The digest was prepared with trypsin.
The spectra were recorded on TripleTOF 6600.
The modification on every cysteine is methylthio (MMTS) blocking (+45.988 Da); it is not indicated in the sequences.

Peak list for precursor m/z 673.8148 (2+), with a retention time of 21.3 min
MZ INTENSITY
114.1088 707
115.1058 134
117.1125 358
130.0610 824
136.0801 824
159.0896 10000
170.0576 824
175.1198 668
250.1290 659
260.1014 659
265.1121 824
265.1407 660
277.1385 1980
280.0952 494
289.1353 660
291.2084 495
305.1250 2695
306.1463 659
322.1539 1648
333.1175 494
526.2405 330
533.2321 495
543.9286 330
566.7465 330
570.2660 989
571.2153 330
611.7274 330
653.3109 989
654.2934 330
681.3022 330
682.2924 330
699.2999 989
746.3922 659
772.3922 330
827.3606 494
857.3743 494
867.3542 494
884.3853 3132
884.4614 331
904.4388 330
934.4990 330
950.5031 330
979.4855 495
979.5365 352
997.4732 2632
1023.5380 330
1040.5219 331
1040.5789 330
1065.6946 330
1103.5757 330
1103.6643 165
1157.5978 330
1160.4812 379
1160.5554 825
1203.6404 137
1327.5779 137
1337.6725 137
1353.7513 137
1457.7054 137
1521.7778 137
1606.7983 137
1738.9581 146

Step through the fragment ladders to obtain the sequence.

At charge 2+, a precursor m/z of 673.8148 gives a neutral mass of 1345.615 Da.

y series, C-terminal end first, starting from the mass of water plus a proton (19.018):
y1 175.1198: +156.1020 = R
y2 306.1463: +131.0265 = M
y4 570.2660: +264.1197 = possibly T + Y
y5 699.2999: +129.0339 = E
y6 827.3606: +128.0607 = Q
y7 884.3853: +57.0247 = G
y8 997.4732: +113.0879 = L/I
y9 1160.5554: +163.0822 = Y
From the final y ion to the full peptide (MH+): 186.07 = W

Putting the steps together: WYLGQE[gap 264.1197]MR. This is not a full sequence. Read L as L or I.

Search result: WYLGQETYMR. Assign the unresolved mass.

The gap of 264.1197 is TY, calculated 264.111.
The peptide's calculated mass is 1345.613 Da.

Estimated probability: 99%
Fragment annotation: 175.1198 y1 +R, 306.1463 y2 +M, 570.2660 y4 +TY, 699.2999 y5 +E, 827.3606 y6 +Q, 884.3853 y7 +G, 997.4732 y8 +L, 1160.5554 y9 +Y, 289.1353 y2-NH3, 681.3022 y5-H2O, 682.2924 y5-NH3, 867.3542 y7-NH3, 979.4855 y8-H2O, 322.1539 a2, 265.1121 int(TY), 159.0896 immonium W